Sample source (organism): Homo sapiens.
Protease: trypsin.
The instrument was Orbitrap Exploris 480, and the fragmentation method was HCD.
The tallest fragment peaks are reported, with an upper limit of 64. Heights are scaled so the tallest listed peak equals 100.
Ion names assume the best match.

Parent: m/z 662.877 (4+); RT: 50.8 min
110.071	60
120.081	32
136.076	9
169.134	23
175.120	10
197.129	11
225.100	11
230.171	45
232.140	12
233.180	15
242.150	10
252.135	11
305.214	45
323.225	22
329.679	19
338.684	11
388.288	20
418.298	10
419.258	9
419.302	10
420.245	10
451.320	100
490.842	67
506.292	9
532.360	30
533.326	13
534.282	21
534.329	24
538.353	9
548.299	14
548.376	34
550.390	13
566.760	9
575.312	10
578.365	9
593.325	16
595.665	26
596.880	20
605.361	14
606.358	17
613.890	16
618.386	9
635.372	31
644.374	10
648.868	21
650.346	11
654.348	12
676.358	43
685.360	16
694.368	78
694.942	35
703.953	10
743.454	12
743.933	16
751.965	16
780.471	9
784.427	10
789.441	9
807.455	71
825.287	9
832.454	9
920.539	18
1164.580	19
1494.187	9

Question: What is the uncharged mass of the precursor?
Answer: The m/z less the proton mass (1.00728), all multiplied by 4, is 2647.479 Da.

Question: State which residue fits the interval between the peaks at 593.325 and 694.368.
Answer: Peak-to-peak difference 101.043; matches threonine (T), residue mass 101.048.

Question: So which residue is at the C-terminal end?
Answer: Lysine, symbol K.

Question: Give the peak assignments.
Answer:
451.320 → y1
490.842 → y3^2+
743.933 → y7^2+
419.258 → b1
506.292 → b2
593.325 → b3
694.368 → b4
807.455 → b5
920.539 → b6
532.360 → y4-H3PO4^2+
596.880 → y5-H3PO4^2+
694.942 → y7-H3PO4^2+
751.965 → y8-H3PO4^2+
575.312 → b3-H2O
676.358 → b4-H2O
789.441 → b5-H2O
169.134 → internal PV-CO
197.129 → internal PV
242.150 → internal IQ
305.214 → whole tag

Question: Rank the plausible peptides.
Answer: (+304.21)-NSSTIIQNPVET(+79.97)PK(+304.21)K(+304.21) [0.99]

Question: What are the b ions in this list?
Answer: b1, b2, b3, b4, b5 and b6.